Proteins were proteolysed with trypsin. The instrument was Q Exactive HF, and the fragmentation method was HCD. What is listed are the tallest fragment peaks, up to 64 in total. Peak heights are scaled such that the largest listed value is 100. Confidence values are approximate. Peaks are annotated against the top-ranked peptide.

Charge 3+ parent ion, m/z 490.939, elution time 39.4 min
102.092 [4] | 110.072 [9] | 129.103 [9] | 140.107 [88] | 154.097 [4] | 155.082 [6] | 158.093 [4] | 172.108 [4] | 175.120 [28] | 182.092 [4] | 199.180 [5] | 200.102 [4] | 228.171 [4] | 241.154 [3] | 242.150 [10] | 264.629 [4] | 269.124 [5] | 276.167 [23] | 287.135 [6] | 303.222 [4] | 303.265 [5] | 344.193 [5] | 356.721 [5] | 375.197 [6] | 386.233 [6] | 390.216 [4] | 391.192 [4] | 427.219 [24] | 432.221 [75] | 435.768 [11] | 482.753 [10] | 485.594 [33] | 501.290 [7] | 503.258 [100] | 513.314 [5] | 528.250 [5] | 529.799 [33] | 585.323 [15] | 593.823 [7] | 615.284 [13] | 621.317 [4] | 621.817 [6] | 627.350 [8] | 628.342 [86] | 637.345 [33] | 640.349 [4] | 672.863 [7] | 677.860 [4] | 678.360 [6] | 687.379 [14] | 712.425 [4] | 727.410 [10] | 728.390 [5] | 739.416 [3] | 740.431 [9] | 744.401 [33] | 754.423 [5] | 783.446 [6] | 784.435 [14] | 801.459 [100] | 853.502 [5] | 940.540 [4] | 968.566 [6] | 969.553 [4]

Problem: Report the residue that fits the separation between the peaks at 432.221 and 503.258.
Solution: Measured gap 71.037 versus residue mass 71.037: a match to alanine (A).

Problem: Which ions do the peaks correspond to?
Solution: 175.120 = y1+, 375.197 = y3+, 432.221 = y4+, 503.258 = y5+, 687.379 = y6+, 344.193 = y6++, 744.401 = y7+, 513.314 = b5+, 628.342 = b6+, 727.410 = b7+, 784.435 = b8+, 158.093 = y1-NH3+, 287.135 = y2-NH3+, 200.102 = internal AGA

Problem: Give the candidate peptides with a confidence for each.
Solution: TRLAADVGK(+56.03)AGAER
Conf.: 90%

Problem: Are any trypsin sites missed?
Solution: n = 1; after R2.